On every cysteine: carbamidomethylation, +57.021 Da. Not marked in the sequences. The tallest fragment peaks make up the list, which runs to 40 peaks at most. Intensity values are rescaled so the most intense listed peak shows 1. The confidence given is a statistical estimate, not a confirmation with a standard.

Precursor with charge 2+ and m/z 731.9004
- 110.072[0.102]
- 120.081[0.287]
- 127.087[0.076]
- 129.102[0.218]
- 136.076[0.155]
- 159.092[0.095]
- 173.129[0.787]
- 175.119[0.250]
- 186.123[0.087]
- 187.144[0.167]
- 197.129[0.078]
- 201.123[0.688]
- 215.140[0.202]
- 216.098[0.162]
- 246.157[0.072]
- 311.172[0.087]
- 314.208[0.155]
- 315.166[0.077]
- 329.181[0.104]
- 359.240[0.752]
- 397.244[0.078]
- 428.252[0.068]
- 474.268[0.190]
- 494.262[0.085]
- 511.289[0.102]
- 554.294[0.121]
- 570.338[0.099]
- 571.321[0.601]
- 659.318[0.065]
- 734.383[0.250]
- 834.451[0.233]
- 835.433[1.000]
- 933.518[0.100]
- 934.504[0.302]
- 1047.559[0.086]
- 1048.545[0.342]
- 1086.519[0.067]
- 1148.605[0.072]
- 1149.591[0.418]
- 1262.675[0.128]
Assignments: 136.076 immonium Y, 173.129 a2, 175.119 y1, 187.144 internal-LT-CO, 197.129 internal-LT-H2O, 201.123 b2, 215.140 internal-LT, 216.098 internal-TN, 246.157 y2, 311.172 internal-LTN-H2O, 314.208 b3, 315.166 internal-TNV, 329.181 internal-LTN, 359.240 y3, 397.244 b4-H2O, 428.252 internal-LTNV, 474.268 y4, 511.289 b5-H2O, 554.294 y5-NH3, 571.321 y5, 734.383 y6, 835.433 y7, 934.504 y8, 1048.545 y9, 1149.591 y10, 1262.675 y11
Match: SILTNVTYPN[Deamidated]LAR (confidence 0.98)
Elemental formula: C65H107N17O21; Theoretical neutral mass: 1461.7827 Da; Precursor mass error: +2.4 ppm; Bonds covered: 11 of 12; Observed mass: 1461.786 Da; Order taken from the database: S1-I2

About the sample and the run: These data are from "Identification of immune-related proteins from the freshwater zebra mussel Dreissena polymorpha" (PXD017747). organism=Dreissena polymorpha. The digesting enzyme was trypsin. The instrument was Q Exactive HF.